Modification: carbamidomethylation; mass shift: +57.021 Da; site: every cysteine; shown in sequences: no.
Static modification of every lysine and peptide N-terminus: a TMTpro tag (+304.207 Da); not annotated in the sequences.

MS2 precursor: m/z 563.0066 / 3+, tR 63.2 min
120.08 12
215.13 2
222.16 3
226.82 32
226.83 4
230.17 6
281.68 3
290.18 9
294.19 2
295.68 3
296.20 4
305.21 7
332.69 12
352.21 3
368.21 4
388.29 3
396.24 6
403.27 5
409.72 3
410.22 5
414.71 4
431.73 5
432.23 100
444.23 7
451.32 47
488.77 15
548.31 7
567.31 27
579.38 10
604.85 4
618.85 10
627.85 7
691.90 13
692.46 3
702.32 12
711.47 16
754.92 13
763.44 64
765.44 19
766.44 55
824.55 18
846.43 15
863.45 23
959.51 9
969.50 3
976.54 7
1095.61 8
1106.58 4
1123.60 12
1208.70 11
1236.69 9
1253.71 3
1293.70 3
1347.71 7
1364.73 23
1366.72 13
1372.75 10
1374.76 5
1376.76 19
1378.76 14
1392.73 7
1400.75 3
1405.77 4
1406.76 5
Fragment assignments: 120.08 (imm(F)), 295.68 (b2(2+)), 305.21 (whole tag), 432.23 (b5(2+)), 451.32 (y1), 488.77 (b6(2+)), 618.85 (b8(2+)), 711.47 (y3), 824.55 (y4), 846.43 (b5-17), 863.45 (b5), 959.51 (b6-17), 976.54 (b6), 1095.61 (a7), 1106.58 (b7-17), 1123.60 (b7), 1208.70 (a8), 1236.69 (b8)
Best candidate: REGTDLFLK
Reliability: 98%
Modifications: only the fixed ones
Chemical formula: C64[13C]14H129N15[15N]4O21
Monoisotopic mass: 1685.9962 Da
Mass error: +1.1 ppm
Bond coverage: 5 of 8
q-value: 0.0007
Order not fixed by the main ion series: R1-E2, G3-D5

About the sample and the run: Protease used: trypsin. Acquired on Orbitrap Fusion Lumos.